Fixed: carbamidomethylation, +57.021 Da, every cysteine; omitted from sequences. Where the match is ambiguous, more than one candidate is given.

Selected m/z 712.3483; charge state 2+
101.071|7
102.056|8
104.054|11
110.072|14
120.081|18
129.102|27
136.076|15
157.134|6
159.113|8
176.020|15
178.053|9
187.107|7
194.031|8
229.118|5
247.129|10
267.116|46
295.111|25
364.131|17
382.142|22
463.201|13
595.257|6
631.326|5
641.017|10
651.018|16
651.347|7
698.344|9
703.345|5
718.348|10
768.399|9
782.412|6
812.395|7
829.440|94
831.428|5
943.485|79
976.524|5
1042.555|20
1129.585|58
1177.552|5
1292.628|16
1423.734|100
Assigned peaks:
102.06 → imm. E
104.05 → imm. M
136.08 → imm. Y
159.11 → int. SV-CO
187.11 → int. SV
229.12 → y2-H2O+
247.13 → y2+
267.12 → a2+
295.11 → b2+
364.13 → b3-H2O+
382.14 → b3+
463.20 → b4-H2O+
595.26 → b5+
698.34 → int. PTRVED
703.35 → precursor-H2O++
829.44 → y7+
943.49 → y8+
1042.56 → y9+
1129.59 → y10+
1177.55 → b10+
Hits:
- MYSVNPTRVEDL, 0.99
Modifications: none | Calculated monoisotopic mass: 1422.6813 Da | Precursor error: +0.5 ppm | Matched intensity: 61% | Bond coverage: 5 of 11 | Source protein: Gastrokine-1 (Gkn1, Q9CR36) | Observed mass: 1422.682 Da | Stretches of unproven order: M1-Y2, P6-E10, D11-L12

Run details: The biological source of the sample is Mus musculus. The peptides went into the measurement without being digested by a protease. The instrument used was Q Exactive.